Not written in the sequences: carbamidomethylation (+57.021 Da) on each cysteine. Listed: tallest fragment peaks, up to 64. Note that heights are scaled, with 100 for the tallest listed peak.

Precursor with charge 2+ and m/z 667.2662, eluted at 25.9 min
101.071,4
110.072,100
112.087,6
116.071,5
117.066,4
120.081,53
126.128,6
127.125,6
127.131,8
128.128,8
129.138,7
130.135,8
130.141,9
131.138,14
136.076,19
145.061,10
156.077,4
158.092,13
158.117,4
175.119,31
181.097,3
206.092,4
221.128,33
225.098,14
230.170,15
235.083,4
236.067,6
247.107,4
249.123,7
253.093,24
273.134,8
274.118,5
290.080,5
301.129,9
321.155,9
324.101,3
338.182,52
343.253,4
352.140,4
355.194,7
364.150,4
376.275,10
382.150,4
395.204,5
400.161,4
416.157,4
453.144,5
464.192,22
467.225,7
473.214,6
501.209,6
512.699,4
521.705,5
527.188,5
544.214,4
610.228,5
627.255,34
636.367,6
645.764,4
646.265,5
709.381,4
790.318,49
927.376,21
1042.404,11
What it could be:
1. [+43.0058]-TFDHYCEYR | firm
Elemental formula: C58H76N16O19S | Precursor mass error: -1.1 ppm | Bonds covered: 8 of 8 | Taxon: Homo sapiens | Observed mass: 1332.518 Da | Order taken from the database: none
Matched peaks:
175.119 → y1 +R
338.182 → y2 +Y
467.225 → y3 +E
627.255 → y4 +C
790.318 → y5 +Y
927.376 → y6 +H
464.192 → y6++
1042.404 → y7 +D
521.705 → y7++
145.061 → b1 +[+43.0058]-T
544.214 → b4 +FDH
158.092 → y1-NH3
321.155 → y2-NH3
610.228 → y4-NH3
512.699 → y7-H2O++
274.118 → b2-H2O
117.066 → a1
225.098 → internal DH-CO
253.093 → internal DH
273.134 → internal HY-CO
290.080 → internal CE
301.129 → internal HY
324.101 → internal YC
400.161 → internal FDH
416.157 → internal DHY
453.144 → internal YCE
110.072 → H immonium
112.087 → R-NH3 immonium
120.081 → F immonium
136.076 → Y immonium

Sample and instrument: Species of origin: Homo sapiens. Recorded for this sample: strain: U1810; material: lung cancer cell line cells; time: 32 h after transfection; method: TMT-10plex, HiRIEF, Q Exactive. The protease here was trypsin. The technique used to fragment the peptides was HCD.